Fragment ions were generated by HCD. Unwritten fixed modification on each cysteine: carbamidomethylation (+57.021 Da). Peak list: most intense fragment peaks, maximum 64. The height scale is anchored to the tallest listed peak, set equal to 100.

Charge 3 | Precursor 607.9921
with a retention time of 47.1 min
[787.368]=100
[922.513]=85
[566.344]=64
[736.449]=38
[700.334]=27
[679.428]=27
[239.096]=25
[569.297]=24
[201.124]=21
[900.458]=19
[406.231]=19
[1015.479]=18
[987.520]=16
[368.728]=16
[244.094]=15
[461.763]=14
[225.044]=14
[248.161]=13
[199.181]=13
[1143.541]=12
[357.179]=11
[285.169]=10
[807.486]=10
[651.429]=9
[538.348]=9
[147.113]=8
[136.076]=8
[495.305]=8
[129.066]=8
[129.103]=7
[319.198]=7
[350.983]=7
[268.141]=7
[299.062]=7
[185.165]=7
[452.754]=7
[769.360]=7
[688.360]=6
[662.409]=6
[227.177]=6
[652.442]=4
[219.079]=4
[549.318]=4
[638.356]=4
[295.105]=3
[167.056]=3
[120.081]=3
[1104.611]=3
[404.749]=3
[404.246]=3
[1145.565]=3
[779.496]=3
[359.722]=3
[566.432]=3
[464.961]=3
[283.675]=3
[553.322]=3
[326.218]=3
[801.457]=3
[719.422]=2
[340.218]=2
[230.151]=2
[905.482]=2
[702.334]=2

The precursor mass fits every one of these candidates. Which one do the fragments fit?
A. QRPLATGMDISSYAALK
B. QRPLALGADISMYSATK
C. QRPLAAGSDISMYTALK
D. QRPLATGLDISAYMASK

Answer: B
How many b and y ions does each candidate match? 5 for A, 22 for B, 6 for C and 5 for D.

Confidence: confident, 99%
Peaks accounted for: y7+ 787.368; b9+ 922.513; b5+ 566.344; b7+ 736.449; y6+ 700.334; b6+ 679.428; y5+ 569.297; internal IS 201.124; y8+ 900.458; y4+ 406.231; y9+ 1015.479; b7++ 368.728; internal GAD 244.094; b9++ 461.763; y2+ 248.161; y11+ 1143.541; internal LGAD 357.179; b2+ 285.169; b8+ 807.486; a6+ 651.429; a5+ 538.348; y1+ 147.113; imm Y 136.076; b4+ 495.305; internal GA 129.066; y1-H2O+ 129.103; y3+ 319.198; b2-NH3+ 268.141; b9-H2O++ 452.754; y7-H2O+ 769.360; internal SM 219.079; b5-NH3+ 549.318; b11-H2O+ 1104.611; b8++ 404.246; a8+ 779.496; b7-H2O++ 359.722; b5++ 283.675; b7-NH3+ 719.422; b6++ 340.218; y2-H2O+ 230.151; b9-NH3+ 905.482